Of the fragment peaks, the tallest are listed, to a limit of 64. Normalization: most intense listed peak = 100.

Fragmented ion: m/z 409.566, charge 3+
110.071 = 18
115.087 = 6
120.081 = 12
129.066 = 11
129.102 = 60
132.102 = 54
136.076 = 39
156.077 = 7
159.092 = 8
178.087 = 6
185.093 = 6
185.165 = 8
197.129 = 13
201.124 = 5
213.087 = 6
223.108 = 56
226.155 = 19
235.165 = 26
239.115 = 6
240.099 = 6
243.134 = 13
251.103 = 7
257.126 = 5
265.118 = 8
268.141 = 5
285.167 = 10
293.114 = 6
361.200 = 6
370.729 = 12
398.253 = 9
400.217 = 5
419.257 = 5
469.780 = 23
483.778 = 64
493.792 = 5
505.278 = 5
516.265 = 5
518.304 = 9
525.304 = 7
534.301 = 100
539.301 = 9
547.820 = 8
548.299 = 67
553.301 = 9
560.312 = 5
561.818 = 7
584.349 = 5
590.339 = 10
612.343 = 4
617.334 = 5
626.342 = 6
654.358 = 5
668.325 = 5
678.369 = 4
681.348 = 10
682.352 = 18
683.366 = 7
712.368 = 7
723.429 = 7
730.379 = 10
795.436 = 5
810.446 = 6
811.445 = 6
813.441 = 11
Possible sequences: {"GARIVSRPEEL": "near certain, 99%"}
Modified residues: none; Chemical formula: C52H91N17O17; Cleavages seen: 9 of 10; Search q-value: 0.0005; Precursor neutral mass: 1225.676 Da
Assignments:
b2: 129.066
y1: 132.102
y2-18: 243.134
b3-17: 268.141
b3: 285.167
b7^2: 370.729
b4: 398.253
b8^2: 419.257
b9^2: 483.778
b10^2: 548.299
b6: 584.349
y6-18: 712.368
b7-17: 723.429
y6: 730.379

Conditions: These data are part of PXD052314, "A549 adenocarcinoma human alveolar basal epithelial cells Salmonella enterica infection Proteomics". The study covers Escherichia coli and Homo sapiens. Recorded for this sample: strain: A549; material: cells. The peptides under study were measured in the absence of a protease digestion step. Fragment spectra were generated by HCD and measured on Orbitrap Exploris 480.